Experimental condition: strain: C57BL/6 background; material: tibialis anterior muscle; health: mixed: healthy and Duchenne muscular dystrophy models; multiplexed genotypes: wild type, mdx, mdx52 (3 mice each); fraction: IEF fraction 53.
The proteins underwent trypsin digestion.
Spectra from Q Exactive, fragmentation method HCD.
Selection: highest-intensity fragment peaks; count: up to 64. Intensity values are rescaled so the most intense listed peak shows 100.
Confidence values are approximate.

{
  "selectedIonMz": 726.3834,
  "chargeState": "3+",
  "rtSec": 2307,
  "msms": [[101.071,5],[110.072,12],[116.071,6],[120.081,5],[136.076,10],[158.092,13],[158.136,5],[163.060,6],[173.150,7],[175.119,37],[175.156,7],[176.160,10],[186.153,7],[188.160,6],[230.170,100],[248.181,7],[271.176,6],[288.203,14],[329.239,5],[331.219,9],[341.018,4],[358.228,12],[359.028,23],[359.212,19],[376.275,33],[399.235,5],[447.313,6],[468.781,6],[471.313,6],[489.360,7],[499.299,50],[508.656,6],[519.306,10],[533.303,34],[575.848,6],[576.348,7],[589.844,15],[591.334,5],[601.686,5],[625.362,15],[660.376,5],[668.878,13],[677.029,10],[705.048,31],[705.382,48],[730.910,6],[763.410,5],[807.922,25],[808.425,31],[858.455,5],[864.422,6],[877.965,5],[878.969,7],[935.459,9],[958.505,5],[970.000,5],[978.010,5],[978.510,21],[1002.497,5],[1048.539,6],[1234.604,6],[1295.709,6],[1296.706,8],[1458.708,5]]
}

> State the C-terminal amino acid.
Arginine, symbol R.

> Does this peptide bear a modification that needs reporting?
Yes. Mods: a TMT 6/10/11-plex tag on the N-terminus, a TMT 6/10/11-plex tag on K3 and oxidation on M11.

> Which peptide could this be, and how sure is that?
(tmt)-EYK(tmt)GELASYDM(ox)QLR, 0.99

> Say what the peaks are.
y1 at 175.119, y2 at 288.203, b1 at 359.212, b4^2 at 468.781, b5^2 at 533.303, b6^2 at 589.844, b7^2 at 625.362, b8^2 at 668.878, b10^2 at 807.922, y1-17 at 158.092, y2-17 at 271.176, y3-17 at 399.235, y4-64 at 499.299, y7-64 at 864.422, y8-64 at 935.459, y9-64 at 1048.539, y11-64 at 1234.604, a1 at 331.219, prec-64^3 at 705.048, Imm-Q at 101.071, Imm-Y at 136.076, tag ion at 230.170, prec-64^3+i at 705.382, b10^2+i at 808.425

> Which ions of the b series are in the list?
b1, b4, b5, b6, b7, b8 and b10.

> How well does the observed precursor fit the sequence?
Taking 726.3819 as the calculated m/z, the error equals +2.0 ppm.

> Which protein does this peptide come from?
Isocitrate dehydrogenase [NAD] subunit, mitochondrial (Idh3b, Q91VA7), residues 119 to 132.